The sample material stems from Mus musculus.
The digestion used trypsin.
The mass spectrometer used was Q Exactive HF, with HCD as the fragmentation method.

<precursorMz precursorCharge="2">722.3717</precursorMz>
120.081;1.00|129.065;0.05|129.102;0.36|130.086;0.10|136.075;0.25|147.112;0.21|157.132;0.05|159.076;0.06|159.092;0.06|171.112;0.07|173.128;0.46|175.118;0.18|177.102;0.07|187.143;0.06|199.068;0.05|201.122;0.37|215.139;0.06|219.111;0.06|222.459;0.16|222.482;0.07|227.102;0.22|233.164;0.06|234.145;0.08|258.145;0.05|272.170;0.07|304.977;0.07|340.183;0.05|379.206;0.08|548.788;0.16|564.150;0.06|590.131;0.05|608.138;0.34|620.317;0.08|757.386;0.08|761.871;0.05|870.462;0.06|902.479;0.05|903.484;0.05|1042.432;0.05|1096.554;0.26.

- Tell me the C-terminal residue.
  Lysine (K).

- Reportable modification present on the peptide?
  The answer is no.

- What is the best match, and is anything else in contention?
  SIFPEIHSDLASK
Posterior probability: 0.99
Also possible: none

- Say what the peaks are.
  imm(F): 120.08
a2: 173.13
b2: 201.12
y1-H2O: 129.10
y10: 1096.55
int PE: 227.10
y1: 147.11
y10^2+: 548.79
y1-NH3: 130.09
y2: 234.15
y6: 620.32
y7: 757.39
y8: 870.46
int AS: 159.08
int PEI: 340.18

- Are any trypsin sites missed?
  None present.

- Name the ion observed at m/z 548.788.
  The ion at m/z 548.788 is y10^2+, corresponding to the last 10 residues (PEIHSDLASK), charge 2+.

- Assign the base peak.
  Peak m/z 120.081 -> imm(F): the immonium ion of phenylalanine.